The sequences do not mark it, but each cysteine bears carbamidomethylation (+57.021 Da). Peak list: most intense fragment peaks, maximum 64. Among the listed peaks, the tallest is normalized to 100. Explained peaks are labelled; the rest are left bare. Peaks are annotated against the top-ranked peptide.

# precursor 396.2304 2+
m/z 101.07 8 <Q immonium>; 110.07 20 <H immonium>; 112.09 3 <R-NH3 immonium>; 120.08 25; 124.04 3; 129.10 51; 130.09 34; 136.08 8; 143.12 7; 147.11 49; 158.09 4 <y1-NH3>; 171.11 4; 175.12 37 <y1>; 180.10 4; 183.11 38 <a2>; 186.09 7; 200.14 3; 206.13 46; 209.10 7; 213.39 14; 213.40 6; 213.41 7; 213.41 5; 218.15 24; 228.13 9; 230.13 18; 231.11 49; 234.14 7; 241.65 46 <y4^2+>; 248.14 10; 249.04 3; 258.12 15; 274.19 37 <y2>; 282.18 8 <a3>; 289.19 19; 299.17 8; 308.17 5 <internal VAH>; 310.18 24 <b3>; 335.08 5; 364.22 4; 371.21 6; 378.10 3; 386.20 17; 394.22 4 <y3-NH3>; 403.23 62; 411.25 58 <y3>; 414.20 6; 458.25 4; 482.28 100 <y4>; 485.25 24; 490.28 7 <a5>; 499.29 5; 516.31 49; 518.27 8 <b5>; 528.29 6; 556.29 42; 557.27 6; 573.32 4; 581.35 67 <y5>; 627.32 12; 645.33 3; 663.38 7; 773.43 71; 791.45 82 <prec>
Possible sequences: {"[Gln->pyro-Glu]-QVVAHVR": "99%"}
Modified residues: cyclisation to pyroglutamate on the N-terminus
Chemical formula: C35H58N12O9
Error: +1.6 ppm
Intensity explained: 42%
Source protein: Protein PML (PML, P29590)
Position in protein: 285-291
Species: Homo sapiens
Observed mass: 790.446 Da
Order taken from the database: Q1-V2

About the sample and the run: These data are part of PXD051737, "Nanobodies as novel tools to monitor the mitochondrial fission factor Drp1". Sampled organism(s): Homo sapiens. Recorded for this sample: strain: U2OS; material: cell lysate pull-down (bound fraction); extract: nanotrap immunoprecipitation. Proteolysis was carried out with trypsin. Source instrument: Q Exactive HF. Fragments with a clear isotope pattern were recalculated as singly charged ions.